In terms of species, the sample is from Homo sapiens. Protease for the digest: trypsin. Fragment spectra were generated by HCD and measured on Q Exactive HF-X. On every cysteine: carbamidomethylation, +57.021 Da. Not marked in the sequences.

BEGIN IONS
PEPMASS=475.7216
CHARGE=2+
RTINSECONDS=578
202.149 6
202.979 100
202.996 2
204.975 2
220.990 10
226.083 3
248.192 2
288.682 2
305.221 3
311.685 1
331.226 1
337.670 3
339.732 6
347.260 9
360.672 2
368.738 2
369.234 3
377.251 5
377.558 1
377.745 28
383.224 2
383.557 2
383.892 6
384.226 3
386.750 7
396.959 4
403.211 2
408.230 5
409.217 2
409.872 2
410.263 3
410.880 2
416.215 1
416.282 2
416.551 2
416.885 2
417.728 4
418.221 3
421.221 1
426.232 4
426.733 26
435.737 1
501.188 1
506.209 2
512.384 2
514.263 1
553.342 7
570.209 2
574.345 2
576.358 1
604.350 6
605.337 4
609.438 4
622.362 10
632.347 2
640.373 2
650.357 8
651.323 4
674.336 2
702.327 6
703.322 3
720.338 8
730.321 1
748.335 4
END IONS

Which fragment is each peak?
347.260 = y(3) +PVK[Label:2H(4)]; 514.263 = y(4) +S[Phospho]; 651.323 = y(5) +H; 416.282 = y(4)-H3PO4; 553.342 = y(5)-H3PO4; 720.338 = y(6)-H3PO4; 360.672 = y(6)-H3PO4++; 202.149 = b(2)-H3PO4; 506.209 = b(4)-H3PO4; 702.327 = b(6)-H3PO4; 426.733 = prec-H3PO4++; 501.188 = int. HS[Phospho]PV

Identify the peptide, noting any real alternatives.
K[Label:2H(4)]S[Phospho]HS[Phospho]PVK[Label:2H(4)], very high, 99%